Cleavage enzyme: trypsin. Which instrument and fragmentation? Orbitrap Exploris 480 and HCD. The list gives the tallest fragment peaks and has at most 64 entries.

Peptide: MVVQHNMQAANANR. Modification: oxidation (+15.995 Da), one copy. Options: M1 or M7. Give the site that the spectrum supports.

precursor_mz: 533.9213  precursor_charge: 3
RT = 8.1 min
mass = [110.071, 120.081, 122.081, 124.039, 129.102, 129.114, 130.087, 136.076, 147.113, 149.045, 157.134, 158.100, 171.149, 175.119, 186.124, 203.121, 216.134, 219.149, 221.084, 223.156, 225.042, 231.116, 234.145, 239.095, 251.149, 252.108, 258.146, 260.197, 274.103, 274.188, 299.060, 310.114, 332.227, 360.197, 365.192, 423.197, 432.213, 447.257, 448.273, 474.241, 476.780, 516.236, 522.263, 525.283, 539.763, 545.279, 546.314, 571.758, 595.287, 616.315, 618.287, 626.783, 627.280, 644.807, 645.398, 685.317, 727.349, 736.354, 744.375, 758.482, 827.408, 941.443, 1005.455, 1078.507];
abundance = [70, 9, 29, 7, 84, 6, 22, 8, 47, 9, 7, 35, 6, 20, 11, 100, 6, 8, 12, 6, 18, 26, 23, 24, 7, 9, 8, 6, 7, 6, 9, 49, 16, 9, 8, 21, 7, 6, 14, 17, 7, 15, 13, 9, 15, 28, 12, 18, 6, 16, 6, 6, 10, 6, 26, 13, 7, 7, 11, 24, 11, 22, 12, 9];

The site that agrees with b2 at 231.116, y10++ at 571.758 and y12++ at 685.317 is M7 and not M1. M7 carries the modification: MVVQHNM[Oxidation]QAANANR.

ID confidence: 99%
Ion assignments: y1 (175.119), y3 (360.197), y4 (474.241), y5 (545.279), y6 (616.315), y7 (744.375), y9 (1005.455), y10++ (571.758), y12++ (685.317), b2 (231.116), y7-NH3 (727.349), y8-CH4SO (827.408), y10-CH4SO (1078.507), y10-CH4SO++ (539.763), y11-NH3++ (627.280), a2 (203.121), internal VQH (365.192), immonium H (110.071), immonium R (129.114)